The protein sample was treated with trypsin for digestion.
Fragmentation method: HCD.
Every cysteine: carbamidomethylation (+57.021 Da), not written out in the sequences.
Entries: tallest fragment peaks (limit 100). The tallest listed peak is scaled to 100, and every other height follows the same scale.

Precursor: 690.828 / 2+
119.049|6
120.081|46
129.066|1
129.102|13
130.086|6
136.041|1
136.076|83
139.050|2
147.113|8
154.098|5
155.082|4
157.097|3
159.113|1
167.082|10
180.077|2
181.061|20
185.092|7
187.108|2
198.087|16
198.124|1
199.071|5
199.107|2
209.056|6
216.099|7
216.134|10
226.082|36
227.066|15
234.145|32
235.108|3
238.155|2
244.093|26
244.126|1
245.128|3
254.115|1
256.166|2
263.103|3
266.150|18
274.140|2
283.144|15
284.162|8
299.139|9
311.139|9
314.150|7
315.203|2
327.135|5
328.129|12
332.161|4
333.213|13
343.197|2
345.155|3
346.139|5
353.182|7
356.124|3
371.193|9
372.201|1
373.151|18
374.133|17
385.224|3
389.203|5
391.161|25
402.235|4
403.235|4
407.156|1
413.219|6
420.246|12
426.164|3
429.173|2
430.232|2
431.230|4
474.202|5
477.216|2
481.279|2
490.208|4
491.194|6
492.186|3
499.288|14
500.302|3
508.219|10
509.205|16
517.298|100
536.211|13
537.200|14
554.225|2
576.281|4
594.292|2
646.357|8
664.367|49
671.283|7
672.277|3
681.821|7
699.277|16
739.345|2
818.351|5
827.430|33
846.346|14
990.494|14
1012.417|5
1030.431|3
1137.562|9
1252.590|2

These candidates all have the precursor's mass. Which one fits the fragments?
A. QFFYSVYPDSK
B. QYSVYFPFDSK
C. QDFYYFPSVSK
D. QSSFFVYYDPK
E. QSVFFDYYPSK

Option C. Match counts for b and y ions: 3 for A, 3 for B, 13 for C, 3 for D and 4 for E.

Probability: 0.99
Explained peaks: 147.113 (y(1)); 234.145 (y(2)); 333.213 (y(3)); 420.246 (y(4)); 517.298 (y(5)); 664.367 (y(6)); 827.430 (y(7)); 990.494 (y(8)); 1137.562 (y(9)); 1252.590 (y(10)); 244.093 (b(2)); 391.161 (b(3)); 554.225 (b(4)); 129.102 (y(1)-H2O); 130.086 (y(1)-NH3); 216.134 (y(2)-H2O); 315.203 (y(3)-H2O); 402.235 (y(4)-H2O); 499.288 (y(5)-H2O); 646.357 (y(6)-H2O); 226.082 (b(2)-H2O); 227.066 (b(2)-NH3); 373.151 (b(3)-H2O); 374.133 (b(3)-NH3); 536.211 (b(4)-H2O); 537.200 (b(4)-NH3); 699.277 (b(5)-H2O); 846.346 (b(6)-H2O); 1030.431 (b(8)-H2O); 216.099 (a(2)); 681.821 (precursor-H2O(2+)); 157.097 (int. PS-CO); 159.113 (int. SV-CO); 167.082 (int. PS-H2O); 185.092 (int. PS); 187.108 (int. SV); 235.108 (int. DF-CO); 245.128 (int. FP); 263.103 (int. DF); 266.150 (int. PSV-H2O); 274.140 (int. SVS); 283.144 (int. FY-CO); 284.162 (int. PSV); 299.139 (int. YY-CO); 311.139 (int. FY); 314.150 (int. FPS-H2O); 327.135 (int. YY); 332.161 (int. FPS); 371.193 (int. PSVS); 426.164 (int. DFY); 431.230 (int. FPSV); 474.202 (int. FYY); 120.081 (imm F); 136.076 (imm Y)